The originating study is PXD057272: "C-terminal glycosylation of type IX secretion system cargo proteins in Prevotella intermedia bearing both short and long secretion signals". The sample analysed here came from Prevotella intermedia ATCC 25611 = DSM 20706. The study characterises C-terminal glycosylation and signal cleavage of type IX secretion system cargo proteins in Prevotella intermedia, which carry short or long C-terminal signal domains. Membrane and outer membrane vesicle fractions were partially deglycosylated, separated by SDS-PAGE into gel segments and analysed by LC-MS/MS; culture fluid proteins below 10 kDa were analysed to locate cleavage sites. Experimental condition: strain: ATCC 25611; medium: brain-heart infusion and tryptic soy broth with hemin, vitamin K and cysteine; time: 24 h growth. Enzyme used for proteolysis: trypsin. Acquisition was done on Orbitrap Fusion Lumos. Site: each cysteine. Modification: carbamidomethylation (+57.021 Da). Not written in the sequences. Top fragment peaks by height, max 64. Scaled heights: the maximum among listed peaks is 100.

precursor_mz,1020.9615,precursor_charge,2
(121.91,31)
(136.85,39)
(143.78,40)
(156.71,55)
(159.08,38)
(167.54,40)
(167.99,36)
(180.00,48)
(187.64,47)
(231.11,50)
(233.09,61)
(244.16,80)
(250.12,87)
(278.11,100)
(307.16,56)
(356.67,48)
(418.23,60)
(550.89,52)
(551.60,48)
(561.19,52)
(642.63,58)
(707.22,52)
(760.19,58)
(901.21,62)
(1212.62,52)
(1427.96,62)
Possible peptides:
- NYDSSDIQLNENMVSSPK, 0.60
Annotation:
278.11,b2
250.12,a2
244.16,y2
418.23,y4